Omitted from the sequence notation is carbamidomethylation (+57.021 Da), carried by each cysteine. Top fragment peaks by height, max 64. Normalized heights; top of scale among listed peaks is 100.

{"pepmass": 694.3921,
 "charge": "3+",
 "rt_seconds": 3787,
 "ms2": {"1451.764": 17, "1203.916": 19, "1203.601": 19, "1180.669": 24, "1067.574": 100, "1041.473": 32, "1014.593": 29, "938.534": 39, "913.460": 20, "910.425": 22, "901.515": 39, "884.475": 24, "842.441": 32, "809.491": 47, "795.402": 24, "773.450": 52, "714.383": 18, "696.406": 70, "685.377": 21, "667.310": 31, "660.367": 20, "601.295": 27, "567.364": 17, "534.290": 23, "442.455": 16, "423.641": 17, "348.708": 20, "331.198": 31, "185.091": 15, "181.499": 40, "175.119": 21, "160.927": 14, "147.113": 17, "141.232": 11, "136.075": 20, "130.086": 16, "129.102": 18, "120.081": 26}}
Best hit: RPLTVELEELQLEQQKK, probability 99%
Elemental formula: C91H157N25O30 | Intensity explained: 55% | Cleavages seen: 9 of 16 | Species: Toxoplasma gondii | Precursor neutral mass: 2080.154 Da
Fragment matches: 147.113 y(1), 660.367 y(5), 773.450 y(6), 901.515 y(7), 1014.593 y(8), 567.364 b(5), 696.406 b(6), 348.708 b(6)++, 809.491 b(7), 938.534 b(8), 1067.574 b(9), 534.290 b(9)++, 1180.669 b(10), 129.102 y(1)-H2O, 130.086 y(1)-NH3, 884.475 y(7)-NH3, 175.119 b(3)-H2O++

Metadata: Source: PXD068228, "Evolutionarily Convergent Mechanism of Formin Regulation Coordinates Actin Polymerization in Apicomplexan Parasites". Source organism: Toxoplasma gondii ME49. Sample conditions: strain: ME49; extract: in-gel tryptic digest. Digested with trypsin. Spectra were acquired on Orbitrap Eclipse.